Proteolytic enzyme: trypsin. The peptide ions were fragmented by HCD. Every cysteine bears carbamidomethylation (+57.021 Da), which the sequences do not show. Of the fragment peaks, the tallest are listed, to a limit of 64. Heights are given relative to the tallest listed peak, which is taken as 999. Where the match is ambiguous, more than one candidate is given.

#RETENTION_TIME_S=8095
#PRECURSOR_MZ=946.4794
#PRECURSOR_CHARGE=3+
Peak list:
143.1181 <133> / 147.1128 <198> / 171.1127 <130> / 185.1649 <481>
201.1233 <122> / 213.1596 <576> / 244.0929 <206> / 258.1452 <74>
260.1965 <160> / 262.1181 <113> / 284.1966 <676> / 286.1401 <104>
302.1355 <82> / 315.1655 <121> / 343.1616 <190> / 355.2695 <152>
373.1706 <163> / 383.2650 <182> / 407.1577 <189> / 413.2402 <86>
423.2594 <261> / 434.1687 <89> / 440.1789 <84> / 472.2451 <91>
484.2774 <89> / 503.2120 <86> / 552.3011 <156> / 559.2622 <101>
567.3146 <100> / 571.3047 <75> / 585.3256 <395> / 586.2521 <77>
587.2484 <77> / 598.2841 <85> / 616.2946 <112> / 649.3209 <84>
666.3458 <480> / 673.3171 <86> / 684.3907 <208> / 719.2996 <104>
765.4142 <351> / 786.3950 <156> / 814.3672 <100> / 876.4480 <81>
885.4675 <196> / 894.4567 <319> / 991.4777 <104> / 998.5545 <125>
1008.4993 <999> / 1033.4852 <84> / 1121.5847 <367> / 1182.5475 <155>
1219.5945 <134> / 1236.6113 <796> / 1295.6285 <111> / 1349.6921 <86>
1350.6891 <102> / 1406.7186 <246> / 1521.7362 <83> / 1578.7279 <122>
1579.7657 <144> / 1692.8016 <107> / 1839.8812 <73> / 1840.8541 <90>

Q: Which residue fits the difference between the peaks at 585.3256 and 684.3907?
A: Measured gap 99.0651 versus residue mass 99.0684: a match to valine (V).

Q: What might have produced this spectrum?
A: IVAVSDVSGGIFNGDGLDINEVNEYIK [near certain]

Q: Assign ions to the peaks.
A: {"y1": 147.11, "y2": 260.20, "y3": 423.26, "y4": 552.30, "y5": 666.35, "y6": 765.41, "y7": 894.46, "y8": 1008.50, "y9": 1121.58, "y10": 1236.61, "y11": 1349.69, "y12": 1406.72, "y13": 1521.74, "y15": 1692.80, "y16": 1839.88, "b2": 213.16, "b3": 284.20, "b4": 383.27, "b6": 585.33, "b7": 684.39, "b10": 885.47, "b11": 998.55, "y5-NH3": 649.32, "y7-H2O": 876.45, "y8-NH3": 991.48, "y10-NH3": 1219.59, "b6-H2O": 567.31, "a2": 185.16, "a4": 355.27, "internal VA-CO": 143.12, "internal VA": 171.11, "internal NE": 244.09, "internal AVS": 258.15, "internal FN": 262.12, "internal DGL": 286.14, "internal VSD": 302.14, "internal SGGI": 315.17, "internal DIN": 343.16, "internal AVSD": 373.17, "internal NEY": 407.16, "internal FNGD": 434.17, "y11 isotope": 1350.69}

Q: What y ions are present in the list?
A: y1, y2, y3, y4, y5, y6, y7, y8, y9, y10, y11, y12, y13, y15 and y16.